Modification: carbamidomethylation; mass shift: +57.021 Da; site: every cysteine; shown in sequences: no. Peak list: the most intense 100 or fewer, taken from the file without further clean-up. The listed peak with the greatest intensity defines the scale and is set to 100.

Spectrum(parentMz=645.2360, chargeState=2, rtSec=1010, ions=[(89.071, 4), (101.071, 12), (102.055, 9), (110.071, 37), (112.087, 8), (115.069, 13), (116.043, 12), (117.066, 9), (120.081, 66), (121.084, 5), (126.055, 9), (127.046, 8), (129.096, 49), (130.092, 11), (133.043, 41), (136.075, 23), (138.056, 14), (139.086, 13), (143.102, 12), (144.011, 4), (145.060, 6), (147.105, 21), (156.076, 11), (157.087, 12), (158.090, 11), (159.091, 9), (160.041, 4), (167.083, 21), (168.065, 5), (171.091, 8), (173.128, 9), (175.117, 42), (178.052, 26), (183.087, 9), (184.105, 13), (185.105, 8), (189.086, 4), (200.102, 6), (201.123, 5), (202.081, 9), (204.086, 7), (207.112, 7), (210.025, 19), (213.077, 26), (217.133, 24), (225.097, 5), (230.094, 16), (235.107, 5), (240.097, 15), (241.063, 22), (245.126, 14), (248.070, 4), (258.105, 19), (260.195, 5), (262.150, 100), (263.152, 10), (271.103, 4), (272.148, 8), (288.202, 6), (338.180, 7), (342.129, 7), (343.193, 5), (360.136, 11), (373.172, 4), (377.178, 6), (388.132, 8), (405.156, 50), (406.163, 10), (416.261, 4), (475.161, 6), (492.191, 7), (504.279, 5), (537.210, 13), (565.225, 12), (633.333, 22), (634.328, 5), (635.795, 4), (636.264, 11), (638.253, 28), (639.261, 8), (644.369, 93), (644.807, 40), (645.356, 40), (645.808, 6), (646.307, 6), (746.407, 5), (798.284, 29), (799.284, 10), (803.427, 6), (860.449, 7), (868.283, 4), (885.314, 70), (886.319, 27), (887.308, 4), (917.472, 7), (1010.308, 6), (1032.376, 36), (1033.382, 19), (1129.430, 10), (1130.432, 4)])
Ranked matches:
1. CPFSCTCDSR, probability 99%
Elemental formula: C49H76N16O19S3
Calculated monoisotopic mass: 1288.4635 Da
Matched intensity: 42%
Bond coverage: 9 of 9
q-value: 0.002
Source protein: Leucine-rich repeat and transmembrane domain-containing protein 2 (Lrtm2, Q8BGX3)
Position in protein: 39-48
Species: Mus musculus
Peptide ends: one end was not made by the enzyme
Order taken from the database: none
Annotation:
y1 175.117
y2 262.150
y3 377.178
y4 537.210
y5 638.253
y6 798.284
y7 885.314
y8 1032.376
y9 1129.430
y9^2 565.225
b3 405.156
b4 492.191
y2-NH3 245.126
y7-NH3 868.283
b8-H2O 1010.308
a1 133.043
a2 230.094
int. FS-CO 207.112
int. FS 235.107
int. SC 248.070
immonium R-NH3 112.087
immonium F 120.081
immonium F isotope 121.084
y2 isotope 263.152
b3 isotope 406.163
y5 isotope 639.261
y6 isotope 799.284
y7 isotope 886.319
y8 isotope 1033.382
y9 isotope 1130.432

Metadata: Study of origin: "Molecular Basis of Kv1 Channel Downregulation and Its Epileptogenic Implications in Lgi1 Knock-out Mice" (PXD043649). The sample was prepared from Mus musculus. Sample details: extract: anti-Kv1.2 immunoprecipitate (CHAPS-solubilised). Proteolysis was carried out with trypsin. MS/MS acquired on Q Exactive.